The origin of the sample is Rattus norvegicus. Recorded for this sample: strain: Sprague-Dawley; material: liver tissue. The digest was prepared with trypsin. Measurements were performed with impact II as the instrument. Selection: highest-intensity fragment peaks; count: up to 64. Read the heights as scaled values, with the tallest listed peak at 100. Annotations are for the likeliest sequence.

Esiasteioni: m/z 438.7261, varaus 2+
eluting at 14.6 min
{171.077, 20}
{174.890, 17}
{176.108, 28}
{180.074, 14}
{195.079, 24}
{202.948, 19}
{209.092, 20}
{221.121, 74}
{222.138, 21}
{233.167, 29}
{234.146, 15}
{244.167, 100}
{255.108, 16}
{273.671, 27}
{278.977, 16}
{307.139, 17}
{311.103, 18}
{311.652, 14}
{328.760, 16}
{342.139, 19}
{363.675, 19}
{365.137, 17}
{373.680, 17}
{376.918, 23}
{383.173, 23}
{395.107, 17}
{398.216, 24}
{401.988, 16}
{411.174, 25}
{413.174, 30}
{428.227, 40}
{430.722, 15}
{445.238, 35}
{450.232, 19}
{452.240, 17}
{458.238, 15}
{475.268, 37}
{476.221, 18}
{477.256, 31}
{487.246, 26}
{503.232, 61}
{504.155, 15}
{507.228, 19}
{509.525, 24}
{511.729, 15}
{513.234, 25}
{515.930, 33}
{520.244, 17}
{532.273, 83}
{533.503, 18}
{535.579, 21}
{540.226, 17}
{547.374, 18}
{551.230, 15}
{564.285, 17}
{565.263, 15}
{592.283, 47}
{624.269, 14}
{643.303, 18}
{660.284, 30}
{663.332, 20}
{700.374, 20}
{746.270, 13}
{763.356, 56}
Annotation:
234.146	y2
445.238	y4
532.273	y5
643.303	b7
Best hit: AATTSNPSK - likely